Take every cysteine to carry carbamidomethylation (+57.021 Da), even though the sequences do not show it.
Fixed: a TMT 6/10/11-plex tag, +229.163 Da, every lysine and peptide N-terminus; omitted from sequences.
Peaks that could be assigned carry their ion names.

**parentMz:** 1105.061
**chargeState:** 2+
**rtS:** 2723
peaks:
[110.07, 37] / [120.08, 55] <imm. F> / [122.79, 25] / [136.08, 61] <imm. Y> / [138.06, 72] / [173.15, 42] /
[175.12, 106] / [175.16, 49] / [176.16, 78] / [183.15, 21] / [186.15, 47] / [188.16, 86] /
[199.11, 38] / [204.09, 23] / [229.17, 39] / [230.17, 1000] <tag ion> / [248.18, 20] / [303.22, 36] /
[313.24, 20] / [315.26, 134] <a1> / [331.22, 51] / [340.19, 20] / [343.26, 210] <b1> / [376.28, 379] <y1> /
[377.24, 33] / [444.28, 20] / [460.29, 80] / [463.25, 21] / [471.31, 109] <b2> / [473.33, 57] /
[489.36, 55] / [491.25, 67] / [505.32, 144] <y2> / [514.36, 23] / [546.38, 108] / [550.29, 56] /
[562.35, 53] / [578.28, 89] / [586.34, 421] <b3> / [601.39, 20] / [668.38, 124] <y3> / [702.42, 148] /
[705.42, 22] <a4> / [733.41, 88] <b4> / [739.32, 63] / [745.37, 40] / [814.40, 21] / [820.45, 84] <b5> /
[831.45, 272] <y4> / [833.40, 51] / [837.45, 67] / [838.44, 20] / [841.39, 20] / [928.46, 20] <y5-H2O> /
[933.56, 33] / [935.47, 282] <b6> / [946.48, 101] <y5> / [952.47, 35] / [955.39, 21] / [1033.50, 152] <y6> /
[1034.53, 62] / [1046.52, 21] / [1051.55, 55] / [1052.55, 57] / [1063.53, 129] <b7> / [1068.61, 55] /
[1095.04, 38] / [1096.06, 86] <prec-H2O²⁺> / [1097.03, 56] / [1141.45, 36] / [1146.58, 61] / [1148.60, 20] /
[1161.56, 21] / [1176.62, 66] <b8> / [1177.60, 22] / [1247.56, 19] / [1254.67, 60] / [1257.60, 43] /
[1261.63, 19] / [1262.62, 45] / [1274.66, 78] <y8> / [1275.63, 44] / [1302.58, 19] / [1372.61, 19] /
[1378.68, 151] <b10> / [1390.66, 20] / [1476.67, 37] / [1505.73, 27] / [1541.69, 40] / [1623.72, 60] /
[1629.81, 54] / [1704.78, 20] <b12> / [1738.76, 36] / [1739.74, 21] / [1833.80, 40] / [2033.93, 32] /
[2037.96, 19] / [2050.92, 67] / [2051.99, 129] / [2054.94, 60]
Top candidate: LQDFSDQLSDYYEK - 0.99
Explained intensity: 55%
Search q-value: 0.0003
Source protein: Apolipoprotein B-100 (APOB, P04114)
Location: 4499-4512
Organism: Homo sapiens
Precursor neutral mass: 2208.107 Da
Residues whose order the peaks leave open: none

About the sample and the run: The biological source of the sample is Homo sapiens. Sample conditions: run type: fraction series; material: synovial tissue; mixed groups: rheumatoid arthritis pools and osteoarthritis pools; extract: high pH reversed-phase peptide fraction. Protease used: trypsin. The fragmentation method was HCD, and the measurements were made on Q Exactive.